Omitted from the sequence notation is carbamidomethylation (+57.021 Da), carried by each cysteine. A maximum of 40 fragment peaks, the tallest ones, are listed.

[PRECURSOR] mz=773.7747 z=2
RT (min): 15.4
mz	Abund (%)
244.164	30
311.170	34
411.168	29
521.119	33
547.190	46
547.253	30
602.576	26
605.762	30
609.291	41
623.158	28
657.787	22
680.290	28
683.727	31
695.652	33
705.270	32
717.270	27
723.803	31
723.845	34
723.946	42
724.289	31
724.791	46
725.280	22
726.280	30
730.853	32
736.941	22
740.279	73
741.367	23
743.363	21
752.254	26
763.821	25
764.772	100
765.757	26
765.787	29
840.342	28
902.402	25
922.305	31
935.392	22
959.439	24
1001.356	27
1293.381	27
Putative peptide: RPY[Phospho]QDMEY[Phospho]ER
ID confidence: 90%
Modifications: phosphorylation on Y3 and phosphorylation on Y8
Precursor mass error: -0.8 ppm
Intensity explained: 25%
Protein's organism: Homo sapiens
Observed mass: 1545.535 Da
Residues the ladder does not order: R1-P2, Y3-Q4, M6-E7, Y8-R10
Annotation: y3 = 547.190; p-H3PO4^2 = 724.791; b5 = 740.279; p-H2O^2 = 764.772; y6 = 922.305; y8 = 1293.381

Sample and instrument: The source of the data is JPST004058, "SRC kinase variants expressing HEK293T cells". Organism of origin: Homo sapiens. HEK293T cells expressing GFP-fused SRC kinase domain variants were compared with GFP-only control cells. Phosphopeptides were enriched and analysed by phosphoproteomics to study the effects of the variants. Recorded for this sample: strain: HEK293T; material: cell lysate; extract: TiO2 phosphopeptide enrichment. Proteins were subjected to digestion with trypsin.